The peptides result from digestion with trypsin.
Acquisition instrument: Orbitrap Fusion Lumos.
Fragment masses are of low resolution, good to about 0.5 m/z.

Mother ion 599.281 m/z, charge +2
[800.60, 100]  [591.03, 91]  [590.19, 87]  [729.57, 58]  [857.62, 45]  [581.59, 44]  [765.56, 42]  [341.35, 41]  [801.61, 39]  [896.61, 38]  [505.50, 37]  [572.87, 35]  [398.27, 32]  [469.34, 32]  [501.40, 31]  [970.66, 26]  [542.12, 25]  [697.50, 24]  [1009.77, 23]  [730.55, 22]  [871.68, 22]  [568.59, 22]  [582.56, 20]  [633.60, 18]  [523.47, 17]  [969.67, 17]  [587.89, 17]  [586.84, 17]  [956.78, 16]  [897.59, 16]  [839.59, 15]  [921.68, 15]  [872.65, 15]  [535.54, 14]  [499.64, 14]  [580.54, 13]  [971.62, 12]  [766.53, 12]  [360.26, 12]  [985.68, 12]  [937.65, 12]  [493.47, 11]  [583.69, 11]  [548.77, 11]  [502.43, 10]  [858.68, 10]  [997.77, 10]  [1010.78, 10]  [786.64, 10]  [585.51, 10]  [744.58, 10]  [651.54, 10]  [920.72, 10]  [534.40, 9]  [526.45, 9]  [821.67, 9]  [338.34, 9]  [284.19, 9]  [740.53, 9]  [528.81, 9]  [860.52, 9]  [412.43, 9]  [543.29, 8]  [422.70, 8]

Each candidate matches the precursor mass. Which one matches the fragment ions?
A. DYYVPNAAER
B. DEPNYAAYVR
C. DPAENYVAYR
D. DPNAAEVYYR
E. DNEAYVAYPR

Option D. The b and y ion matches total 1 for A, 1 for B, 6 for C, 12 for D and 2 for E.

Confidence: 99%
Explained peaks: 338.34 -> y2, 398.27 -> b4, 469.34 -> b5, 493.47 -> y8(2+), 501.40 -> y3, 502.43 -> y3 isotope, 542.12 -> y9(2+), 590.19 -> precursor-18(2+), 697.50 -> b7, 729.57 -> y5, 730.55 -> y5 isotope, 800.60 -> y6, 801.61 -> y6 isotope, 860.52 -> b8, 871.68 -> y7, 872.65 -> y7 isotope, 985.68 -> y8